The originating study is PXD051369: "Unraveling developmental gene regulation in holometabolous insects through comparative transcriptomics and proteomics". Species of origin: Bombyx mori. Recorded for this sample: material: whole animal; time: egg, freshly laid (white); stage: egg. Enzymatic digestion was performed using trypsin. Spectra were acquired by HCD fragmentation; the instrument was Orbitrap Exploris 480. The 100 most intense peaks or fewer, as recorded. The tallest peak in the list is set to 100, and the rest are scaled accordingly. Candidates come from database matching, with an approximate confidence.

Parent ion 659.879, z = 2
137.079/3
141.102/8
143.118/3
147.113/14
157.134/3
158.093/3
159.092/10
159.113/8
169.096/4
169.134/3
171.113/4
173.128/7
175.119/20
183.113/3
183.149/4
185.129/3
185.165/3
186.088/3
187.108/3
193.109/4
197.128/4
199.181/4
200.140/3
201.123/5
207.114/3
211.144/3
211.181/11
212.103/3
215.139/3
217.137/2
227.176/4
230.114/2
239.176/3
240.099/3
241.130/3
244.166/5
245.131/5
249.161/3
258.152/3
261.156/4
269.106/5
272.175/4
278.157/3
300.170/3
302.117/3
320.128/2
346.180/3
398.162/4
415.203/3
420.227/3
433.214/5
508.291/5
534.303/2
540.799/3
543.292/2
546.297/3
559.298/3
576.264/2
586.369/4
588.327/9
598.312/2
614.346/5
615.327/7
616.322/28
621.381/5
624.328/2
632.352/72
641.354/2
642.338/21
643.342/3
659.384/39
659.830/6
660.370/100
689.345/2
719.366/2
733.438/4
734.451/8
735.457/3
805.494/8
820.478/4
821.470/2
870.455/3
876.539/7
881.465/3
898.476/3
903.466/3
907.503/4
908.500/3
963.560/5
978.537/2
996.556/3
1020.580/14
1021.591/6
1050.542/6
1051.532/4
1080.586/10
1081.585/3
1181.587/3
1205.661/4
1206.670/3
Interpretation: IGQGSAALIAYVR
Probability correct: 99%
Mods: none
Calculated monoisotopic mass: 1317.7405 Da
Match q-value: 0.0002
Species: Bombyx mori
Observed mass: 1317.743 Da
Annotated peaks: 143.118 a2 | 158.093 y1-NH3 | 171.113 b2 | 175.119 y1 | 420.227 y3-NH3 | 508.291 y4 | 621.381 y5 | 734.451 y6 | 735.457 y6 M+1 | 805.494 y7 | 876.539 y8 | 963.560 y9 | 1020.580 y10 | 1021.591 y10 M+1 | 1205.661 y12 | 1206.670 y12 M+1